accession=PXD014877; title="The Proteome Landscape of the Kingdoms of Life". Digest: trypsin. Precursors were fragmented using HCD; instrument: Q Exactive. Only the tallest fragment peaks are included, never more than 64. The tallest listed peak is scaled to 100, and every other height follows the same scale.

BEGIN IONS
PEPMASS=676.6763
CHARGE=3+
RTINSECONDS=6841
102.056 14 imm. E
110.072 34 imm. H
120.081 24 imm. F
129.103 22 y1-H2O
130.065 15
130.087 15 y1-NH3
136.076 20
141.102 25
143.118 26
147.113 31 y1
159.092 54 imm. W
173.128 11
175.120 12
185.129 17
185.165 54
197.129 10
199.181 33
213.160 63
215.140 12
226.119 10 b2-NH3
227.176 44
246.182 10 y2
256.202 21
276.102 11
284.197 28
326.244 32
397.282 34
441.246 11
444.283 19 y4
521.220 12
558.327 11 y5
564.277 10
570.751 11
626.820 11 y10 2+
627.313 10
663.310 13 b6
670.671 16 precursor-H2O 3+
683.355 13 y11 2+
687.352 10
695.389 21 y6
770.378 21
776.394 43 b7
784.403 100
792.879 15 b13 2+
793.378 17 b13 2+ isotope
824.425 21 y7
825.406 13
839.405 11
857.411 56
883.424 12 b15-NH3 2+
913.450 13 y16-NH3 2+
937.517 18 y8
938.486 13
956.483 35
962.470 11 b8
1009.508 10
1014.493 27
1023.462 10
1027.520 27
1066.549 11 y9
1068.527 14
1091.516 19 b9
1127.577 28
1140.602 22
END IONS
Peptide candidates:
  K[+57.0215]GFSEGLWEIEHNPTVK, probability 0.60
  KGFSE[+57.0215]GLWEIEHNPTVK, probability 0.05
  [+57.0215]-KGFSEGLWEIEHNPTVK, probability 0.05
  something else, probability 0.30
The site of the modification is ambiguous.
Observed mass: 2027.007 Da